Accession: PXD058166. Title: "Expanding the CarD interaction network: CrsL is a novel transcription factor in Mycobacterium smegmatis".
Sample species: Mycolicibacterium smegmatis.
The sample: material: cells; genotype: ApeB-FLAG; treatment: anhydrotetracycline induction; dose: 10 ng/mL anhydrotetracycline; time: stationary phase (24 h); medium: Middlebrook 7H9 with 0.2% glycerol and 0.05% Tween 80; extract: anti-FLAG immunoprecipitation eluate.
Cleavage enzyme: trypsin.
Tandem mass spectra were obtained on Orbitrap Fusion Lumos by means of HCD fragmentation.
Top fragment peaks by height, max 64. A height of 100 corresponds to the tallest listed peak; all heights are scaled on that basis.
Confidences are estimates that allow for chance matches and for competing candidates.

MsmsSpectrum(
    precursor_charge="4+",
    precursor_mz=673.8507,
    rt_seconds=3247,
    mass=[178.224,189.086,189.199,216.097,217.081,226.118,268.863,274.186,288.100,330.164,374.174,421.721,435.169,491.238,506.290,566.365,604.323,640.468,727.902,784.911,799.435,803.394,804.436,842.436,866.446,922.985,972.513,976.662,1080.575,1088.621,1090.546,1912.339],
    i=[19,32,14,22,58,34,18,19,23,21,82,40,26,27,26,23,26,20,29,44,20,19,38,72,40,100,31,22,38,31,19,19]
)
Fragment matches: {"189.086": "a2", "216.097": "int(SQ)", "217.081": "b2", "330.164": "b3", "491.238": "y5", "604.323": "y6", "784.911": "y15^2", "804.436": "y8", "866.446": "y16^2", "922.985": "y17^2", "972.513": "y18^2", "1088.621": "y11"}
Rank 1: SEIGFSQVLYDDHIGKVSLIGAGMR (confidence 90%)
PTMs: none
Calculated monoisotopic mass: 2691.3690 Da
Precursor mass error: +1.7 ppm
Precursor neutral mass: 2691.374 Da